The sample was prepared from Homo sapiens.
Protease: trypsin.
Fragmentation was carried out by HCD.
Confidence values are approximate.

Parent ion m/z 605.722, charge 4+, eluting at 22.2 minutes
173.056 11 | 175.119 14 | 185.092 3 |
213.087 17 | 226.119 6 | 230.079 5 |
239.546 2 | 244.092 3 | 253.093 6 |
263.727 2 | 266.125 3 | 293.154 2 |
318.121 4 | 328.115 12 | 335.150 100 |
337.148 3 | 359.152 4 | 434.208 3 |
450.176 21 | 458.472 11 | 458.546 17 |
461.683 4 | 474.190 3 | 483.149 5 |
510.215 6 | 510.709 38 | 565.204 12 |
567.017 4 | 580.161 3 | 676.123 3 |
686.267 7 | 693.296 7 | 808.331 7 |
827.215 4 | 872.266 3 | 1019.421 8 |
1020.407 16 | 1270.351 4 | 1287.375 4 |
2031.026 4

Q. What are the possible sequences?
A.
1. GDAC(cam)DHDDDNDGIPDDKDN(deam)C(cam)R (prob. 99%)

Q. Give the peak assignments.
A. {"335.150": "y2", "510.709": "y8^2", "450.176": "y3", "213.087": "internal PD", "1020.407": "y8", "175.119": "y1", "565.204": "y4", "328.115": "internal PDD", "173.056": "b2", "686.267": "internal PDDKDN(deam)", "693.296": "y5", "808.331": "y6", "253.093": "internal DH", "230.079": "internal DN", "483.149": "internal DHDD", "1287.375": "b12", "1270.351": "b12-NH3", "318.121": "y2-NH3", "185.092": "internal PD-CO", "244.092": "b3"}

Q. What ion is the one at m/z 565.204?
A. mz=565.204; ion=y4; description=the last 4 residues (DNCR), charge 1+